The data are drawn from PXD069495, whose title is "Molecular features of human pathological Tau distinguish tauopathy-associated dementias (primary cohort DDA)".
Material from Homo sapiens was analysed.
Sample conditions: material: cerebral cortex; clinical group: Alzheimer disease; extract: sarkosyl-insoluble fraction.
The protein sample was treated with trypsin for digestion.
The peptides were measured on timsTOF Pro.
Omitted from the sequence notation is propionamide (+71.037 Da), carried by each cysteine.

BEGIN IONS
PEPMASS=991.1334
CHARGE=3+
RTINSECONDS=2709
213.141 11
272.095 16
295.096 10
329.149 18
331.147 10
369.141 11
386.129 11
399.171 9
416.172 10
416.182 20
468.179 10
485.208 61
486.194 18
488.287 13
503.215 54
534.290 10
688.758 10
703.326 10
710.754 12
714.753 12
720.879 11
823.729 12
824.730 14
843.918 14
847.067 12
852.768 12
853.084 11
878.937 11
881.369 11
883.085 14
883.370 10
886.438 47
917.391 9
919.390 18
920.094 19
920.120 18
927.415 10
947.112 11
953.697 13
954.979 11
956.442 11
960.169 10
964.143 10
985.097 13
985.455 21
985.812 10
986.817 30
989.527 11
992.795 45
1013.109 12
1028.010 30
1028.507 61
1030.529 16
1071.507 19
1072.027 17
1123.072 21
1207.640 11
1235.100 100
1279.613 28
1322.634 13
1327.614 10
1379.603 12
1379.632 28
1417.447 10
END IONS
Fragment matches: 534.29 -> y(5), 720.88 -> y(14) 2+, 886.44 -> y(17) 2+, 1028.01 -> y(20) 2+, 1071.51 -> y(21) 2+, 1235.10 -> y(24) 2+, 1379.63 -> y(27) 2+, 329.15 -> b(3), 416.18 -> b(4), 503.22 -> b(5), 917.39 -> b(9), 485.21 -> b(5)-H2O, 985.46 -> parent-NH3 3+, 1028.51 -> y(20) 2+ M+1
Candidate sequences:
1) NVDSSPETSPSVSPM[Oxidation]PHSSSIANLQTASK (confidence 0.90)
Modifications: oxidation on M15
Molecular formula: C122H199N35O49S
Precursor error: -3.1 ppm
Share of listed intensity explained: 42%
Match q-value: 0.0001
Taxon: Homo sapiens